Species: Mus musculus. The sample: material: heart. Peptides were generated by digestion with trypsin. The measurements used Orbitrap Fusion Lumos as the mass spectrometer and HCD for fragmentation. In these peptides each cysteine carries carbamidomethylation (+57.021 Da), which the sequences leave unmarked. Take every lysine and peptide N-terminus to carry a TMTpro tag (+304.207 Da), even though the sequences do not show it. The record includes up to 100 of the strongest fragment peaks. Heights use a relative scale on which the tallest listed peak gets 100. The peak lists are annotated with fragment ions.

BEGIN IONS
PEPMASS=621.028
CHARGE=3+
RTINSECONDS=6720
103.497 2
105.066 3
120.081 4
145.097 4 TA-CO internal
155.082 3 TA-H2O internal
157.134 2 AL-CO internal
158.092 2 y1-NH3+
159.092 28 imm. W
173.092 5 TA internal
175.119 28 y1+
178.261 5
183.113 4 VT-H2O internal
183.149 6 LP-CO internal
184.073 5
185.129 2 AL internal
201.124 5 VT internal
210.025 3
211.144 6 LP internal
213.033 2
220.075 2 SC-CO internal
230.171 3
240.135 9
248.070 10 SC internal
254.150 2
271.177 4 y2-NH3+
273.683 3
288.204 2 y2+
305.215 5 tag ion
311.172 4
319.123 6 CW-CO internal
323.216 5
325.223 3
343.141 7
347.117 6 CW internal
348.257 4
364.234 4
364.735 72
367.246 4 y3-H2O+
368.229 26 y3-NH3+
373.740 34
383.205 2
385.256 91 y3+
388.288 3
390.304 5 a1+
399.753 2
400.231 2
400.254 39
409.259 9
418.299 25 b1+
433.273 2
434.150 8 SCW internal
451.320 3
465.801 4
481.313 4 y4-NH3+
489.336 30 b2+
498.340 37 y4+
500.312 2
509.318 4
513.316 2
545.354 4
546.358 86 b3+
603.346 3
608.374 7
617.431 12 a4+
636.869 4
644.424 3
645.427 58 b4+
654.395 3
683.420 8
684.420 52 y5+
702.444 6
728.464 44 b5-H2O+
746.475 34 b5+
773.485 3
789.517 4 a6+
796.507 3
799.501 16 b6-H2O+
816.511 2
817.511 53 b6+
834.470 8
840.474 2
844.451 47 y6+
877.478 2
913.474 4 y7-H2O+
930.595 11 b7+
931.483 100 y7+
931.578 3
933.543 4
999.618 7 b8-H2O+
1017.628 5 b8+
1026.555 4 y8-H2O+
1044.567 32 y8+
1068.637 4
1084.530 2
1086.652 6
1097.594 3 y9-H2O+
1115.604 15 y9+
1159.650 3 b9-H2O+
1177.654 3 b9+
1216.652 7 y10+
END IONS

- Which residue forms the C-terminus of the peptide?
  R, that is, arginine.

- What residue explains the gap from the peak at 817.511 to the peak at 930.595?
  The gap amounts to 113.084; the matching residue is leucine or isoleucine (L/I) at residue mass 113.084.

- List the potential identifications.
  LAGVTALSCWLPLR [0.99]

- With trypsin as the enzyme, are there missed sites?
  No missed sites.

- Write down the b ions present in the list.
  b1, b2, b3, b4, b5, b6, b7, b8 and b9.

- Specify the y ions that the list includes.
  y1, y2, y3, y4, y5, y6, y7, y8, y9 and y10.